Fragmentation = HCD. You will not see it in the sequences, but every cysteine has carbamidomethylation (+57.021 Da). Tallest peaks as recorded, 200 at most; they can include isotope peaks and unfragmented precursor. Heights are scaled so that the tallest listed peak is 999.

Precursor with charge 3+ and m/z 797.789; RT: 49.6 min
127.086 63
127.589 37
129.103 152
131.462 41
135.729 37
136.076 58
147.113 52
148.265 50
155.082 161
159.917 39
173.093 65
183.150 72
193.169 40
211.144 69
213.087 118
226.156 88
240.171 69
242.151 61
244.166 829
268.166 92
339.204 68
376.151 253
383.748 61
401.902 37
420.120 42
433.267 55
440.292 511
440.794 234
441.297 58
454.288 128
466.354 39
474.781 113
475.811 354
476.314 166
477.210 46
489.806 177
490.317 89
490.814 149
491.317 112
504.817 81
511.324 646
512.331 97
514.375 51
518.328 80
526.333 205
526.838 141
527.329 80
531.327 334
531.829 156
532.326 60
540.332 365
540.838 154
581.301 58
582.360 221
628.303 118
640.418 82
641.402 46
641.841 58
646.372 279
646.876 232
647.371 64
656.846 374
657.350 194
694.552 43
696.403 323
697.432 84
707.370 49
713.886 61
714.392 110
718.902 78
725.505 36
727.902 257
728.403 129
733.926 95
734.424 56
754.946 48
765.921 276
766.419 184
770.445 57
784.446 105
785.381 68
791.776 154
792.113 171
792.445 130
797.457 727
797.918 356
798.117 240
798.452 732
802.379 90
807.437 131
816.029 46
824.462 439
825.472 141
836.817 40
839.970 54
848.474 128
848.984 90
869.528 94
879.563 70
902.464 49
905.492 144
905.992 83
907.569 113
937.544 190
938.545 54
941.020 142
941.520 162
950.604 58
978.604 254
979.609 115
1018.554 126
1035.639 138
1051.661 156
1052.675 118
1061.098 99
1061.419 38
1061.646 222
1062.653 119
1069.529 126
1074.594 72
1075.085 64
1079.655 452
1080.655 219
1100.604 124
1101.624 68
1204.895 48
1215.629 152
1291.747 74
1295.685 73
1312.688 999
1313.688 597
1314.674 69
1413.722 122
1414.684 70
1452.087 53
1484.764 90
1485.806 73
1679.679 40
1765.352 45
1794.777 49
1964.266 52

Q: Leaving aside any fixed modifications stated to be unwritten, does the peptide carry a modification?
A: No modification to report.

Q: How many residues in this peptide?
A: Residue count: 22.

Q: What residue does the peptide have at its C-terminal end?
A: The residue is lysine (K).

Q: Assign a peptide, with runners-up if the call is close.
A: IREKIGPIATPDYIQNAPGLPK (fairly high, 90%)

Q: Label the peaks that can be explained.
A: 147.113 y1 +K, 244.166 y2 +P, 511.324 y5 +PGL, 582.360 y6 +A, 696.403 y7 +N, 824.462 y8 +Q, 937.544 y9 +I, 1100.604 y10 +Y, 1215.629 y11 +D, 1312.688 y12 +P, 656.846 y12(2+), 1413.722 y13 +T, 707.370 y13(2+), 1484.764 y14 +A, 527.329 b4, 640.418 b5 +I, 697.432 b6 +G, 907.569 b8 +PI, 454.288 b8(2+), 978.604 b9 +A, 489.806 b9(2+), 1079.655 b10 +T, 540.332 b10(2+), 1291.747 b12 +PD, 646.372 b12(2+), 727.902 b13(2+) +Y, 784.446 b14(2+) +I, 848.474 b15(2+) +Q, 905.492 b16(2+) +N, 941.020 b17(2+) +A, 1074.594 b20(2+) +PGL, 129.103 y1-18, 226.156 y2-18, 807.437 y8-17, 127.086 b2-17(2+), 1061.646 b10-18, 531.327 b10-18(2+), 718.902 b13-18(2+), 839.970 b15-17(2+), 1051.661 a10, 791.776 precursor-18(3+), 155.082 internal GP, 173.093 internal AT, 183.150 internal PI-28, 211.144 internal PI, 213.087 internal PD, 242.151 internal IQ, 268.166 internal IGP, 339.204 internal GPIA, 376.151 internal PDY, 136.076 immonium Y, 512.331 y5 isotope, 531.829 b10-18(2+) isotope, 532.326 b10-18(2+) 2nd isotope, 540.838 b10(2+) isotope, 646.876 b12(2+) isotope, 657.350 y12(2+) isotope, 728.403 b13(2+) isotope, 792.113 precursor-18(3+) isotope, 792.445 precursor-18(3+) 2nd isotope, 825.472 y8 isotope, 905.992 b16(2+) isotope, 938.545 y9 isotope, 941.520 b17(2+) isotope, 979.609 b9 isotope, 1062.653 b10-18 isotope, 1080.655 b10 isotope, 1313.688 y12 isotope

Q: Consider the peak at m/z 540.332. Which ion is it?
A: m/z 540.332 is labelled b10(2+), which refers to the first 10 residues (IREKIGPIAT), charge 2+.

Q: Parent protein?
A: Acetyl-coenzyme A synthetase, cytoplasmic (ACSS2, Q9NR19), residues 635 to 656.